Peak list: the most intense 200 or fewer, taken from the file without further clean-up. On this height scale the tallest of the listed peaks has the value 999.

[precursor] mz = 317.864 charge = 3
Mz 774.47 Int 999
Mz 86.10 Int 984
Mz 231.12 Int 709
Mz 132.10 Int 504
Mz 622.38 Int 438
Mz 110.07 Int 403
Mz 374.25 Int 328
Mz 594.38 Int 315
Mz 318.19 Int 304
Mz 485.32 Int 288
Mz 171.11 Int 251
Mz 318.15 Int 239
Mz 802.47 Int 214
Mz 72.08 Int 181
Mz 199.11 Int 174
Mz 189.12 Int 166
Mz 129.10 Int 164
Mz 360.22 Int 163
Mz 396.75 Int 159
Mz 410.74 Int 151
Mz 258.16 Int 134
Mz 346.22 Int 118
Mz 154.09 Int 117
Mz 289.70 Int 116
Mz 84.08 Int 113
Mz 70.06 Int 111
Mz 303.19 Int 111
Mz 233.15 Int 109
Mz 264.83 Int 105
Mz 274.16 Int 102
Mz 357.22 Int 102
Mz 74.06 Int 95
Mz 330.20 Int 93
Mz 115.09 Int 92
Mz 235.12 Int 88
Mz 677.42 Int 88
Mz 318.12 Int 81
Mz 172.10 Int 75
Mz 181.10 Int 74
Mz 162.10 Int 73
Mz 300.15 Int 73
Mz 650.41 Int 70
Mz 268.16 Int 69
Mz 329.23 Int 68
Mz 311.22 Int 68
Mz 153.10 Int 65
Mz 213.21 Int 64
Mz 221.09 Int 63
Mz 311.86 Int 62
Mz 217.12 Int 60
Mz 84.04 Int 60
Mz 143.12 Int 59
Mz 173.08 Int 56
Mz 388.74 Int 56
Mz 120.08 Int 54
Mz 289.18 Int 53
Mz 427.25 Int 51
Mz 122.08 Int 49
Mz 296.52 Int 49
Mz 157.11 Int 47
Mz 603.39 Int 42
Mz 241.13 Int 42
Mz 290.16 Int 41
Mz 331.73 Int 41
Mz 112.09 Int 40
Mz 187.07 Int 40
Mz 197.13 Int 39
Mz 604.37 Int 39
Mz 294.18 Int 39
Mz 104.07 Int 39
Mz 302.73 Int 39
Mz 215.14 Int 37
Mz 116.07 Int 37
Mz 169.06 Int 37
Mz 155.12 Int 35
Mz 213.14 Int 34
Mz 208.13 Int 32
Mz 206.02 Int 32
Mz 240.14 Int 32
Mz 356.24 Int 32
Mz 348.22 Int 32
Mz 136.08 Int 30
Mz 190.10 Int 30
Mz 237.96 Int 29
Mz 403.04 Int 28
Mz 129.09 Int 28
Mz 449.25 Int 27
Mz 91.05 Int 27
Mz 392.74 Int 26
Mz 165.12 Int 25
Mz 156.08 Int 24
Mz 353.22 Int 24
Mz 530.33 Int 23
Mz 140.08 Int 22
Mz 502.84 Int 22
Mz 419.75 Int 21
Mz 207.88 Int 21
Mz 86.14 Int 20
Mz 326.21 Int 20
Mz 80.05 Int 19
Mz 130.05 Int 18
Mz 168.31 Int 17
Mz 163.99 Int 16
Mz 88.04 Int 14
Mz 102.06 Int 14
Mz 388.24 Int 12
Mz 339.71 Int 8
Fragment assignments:
  86.10 Imm-L/I
  132.10 y_1
  622.38 b_5
  110.07 Imm-H
  594.38 a_5
  485.32 b_4
  802.47 b_7-H2O
  72.08 Imm-V
  360.22 b_6²⁺
  410.74 b_7²⁺
  258.16 b_2
  84.08 Imm-K-NH3
  233.15 y_2
  357.22 b_3
  74.06 Imm-T
  330.20 y_3
  329.23 a_3
  311.86 p-H2O³⁺
  241.13 b_2-NH3
  112.09 Imm-R-NH3
  604.37 b_5-H2O
  215.14 y_2-H2O
  240.14 b_2-H2O
  449.25 y_4-H2O
Putative IDs:
* RTVKHPTL 0.99
PTMs: none; Formula: C42H74N14O11; Calculated mass: 950.5661 Da; Matched intensity: 40%; Bonds covered: 6 of 7; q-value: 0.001; From protein: Sorting nexin-2 (SNX2, O60749); Organism: Homo sapiens; Observed mass: 950.570 Da; Order not shown by the fragments: R1-T2

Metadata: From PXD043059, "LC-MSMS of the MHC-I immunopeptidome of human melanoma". The sample originates from Homo sapiens. Experimental condition: extract: MHC class I immunoprecipitated peptides. Enzyme field: none; sample not digested. The spectra were recorded on orbitrap.